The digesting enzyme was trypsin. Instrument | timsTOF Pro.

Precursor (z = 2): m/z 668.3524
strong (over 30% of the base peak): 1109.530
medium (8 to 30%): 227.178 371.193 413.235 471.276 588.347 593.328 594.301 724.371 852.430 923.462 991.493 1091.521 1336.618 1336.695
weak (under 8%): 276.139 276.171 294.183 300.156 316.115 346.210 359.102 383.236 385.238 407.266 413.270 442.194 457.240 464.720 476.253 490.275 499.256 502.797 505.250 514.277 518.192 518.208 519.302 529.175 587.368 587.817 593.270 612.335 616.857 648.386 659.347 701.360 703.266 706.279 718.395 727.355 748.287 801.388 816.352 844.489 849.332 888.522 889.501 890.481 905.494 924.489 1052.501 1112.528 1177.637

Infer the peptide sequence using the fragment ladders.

The 2+ precursor at m/z 668.3524 corresponds to a neutral mass of 1334.690 Da.

The y series is read from the C-terminus and starts from water plus a proton (19.018):
y2 294.183: +275.165 = a gap that could be F + K
y3 407.266: +113.083 = L/I
y 593.328: +186.062 = a gap that could be W, or A + D, or E + G
y 724.371: +131.043 = M
y 852.430: +128.059 = Q
y 923.462: +71.032 = A
y 1052.501: +129.039 = E
y 1109.530: +57.029 = G
Intact peptide (MH+) less the final y ion: 226.17 = a gap consistent with L/I + L/I

b ladder, read from the N-terminal end, beginning with a proton (1.007):
b2 227.178: +226.171 = a gap consistent with L/I + L/I
b4 413.235: +186.057 = a gap that could be A + D, or E + G
b6 612.335: +199.100 = a gap that could be A + Q

Partial sequence: {226.171}GEAQM{186.062}L{275.165}. L stands for leucine or isoleucine, which have the same mass.

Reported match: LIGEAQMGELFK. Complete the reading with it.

226.171: LI, 226.168 by calculation
186.062: GE, 186.064 by calculation
275.165: FK, 275.163 by calculation
The peptide's calculated mass is 1334.690 Da.

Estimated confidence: almost certain, 99%
Matched peaks:
227.18: b(2)
276.17: y(2)-H2O
294.18: y(2)
300.16: int IGE
371.19: int IGEA
407.27: y(3)
413.24: b(4)
593.33: y(5)
612.34: b(6)
659.35: precursor-H2O^2+
724.37: y(6)
852.43: y(7)
923.46: y(8)
1052.50: y(9)
1091.52: y(10)-H2O
1109.53: y(10)